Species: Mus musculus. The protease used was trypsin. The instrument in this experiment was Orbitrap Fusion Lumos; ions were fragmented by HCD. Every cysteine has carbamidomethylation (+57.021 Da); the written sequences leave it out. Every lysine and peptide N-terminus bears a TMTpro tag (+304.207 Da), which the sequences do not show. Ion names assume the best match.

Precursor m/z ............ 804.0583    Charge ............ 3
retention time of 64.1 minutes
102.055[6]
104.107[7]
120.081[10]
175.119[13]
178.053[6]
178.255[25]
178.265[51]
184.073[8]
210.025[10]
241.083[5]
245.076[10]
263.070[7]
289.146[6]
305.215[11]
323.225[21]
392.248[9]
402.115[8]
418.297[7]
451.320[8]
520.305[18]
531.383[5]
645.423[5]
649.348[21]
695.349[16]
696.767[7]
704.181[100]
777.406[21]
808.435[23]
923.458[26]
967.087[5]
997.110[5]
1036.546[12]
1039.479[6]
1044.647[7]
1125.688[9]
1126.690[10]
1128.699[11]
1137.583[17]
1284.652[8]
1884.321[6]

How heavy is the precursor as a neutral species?
2409.153 Da, i.e. (m/z − 1.00728) × 3.

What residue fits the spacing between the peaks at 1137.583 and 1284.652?
Taking the difference yields 147.069, in agreement with phenylalanine (F), residue mass 147.068.

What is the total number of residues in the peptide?
It has 18 residues.

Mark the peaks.
y1 at 175.119, y6 at 695.349, y7 at 808.435, y8 at 923.458, y9 at 1036.546, y10 at 1137.583, y11 at 1284.652, b1 at 392.248, b2 at 520.305, b3 at 649.348, b4 at 777.406, b6 at 1039.479, immonium E at 102.055, immonium F at 120.081, whole tag at 305.215

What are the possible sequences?
SQEQM[Oxidation]DSFTLDINTAYAR
Estimated probability: 0.99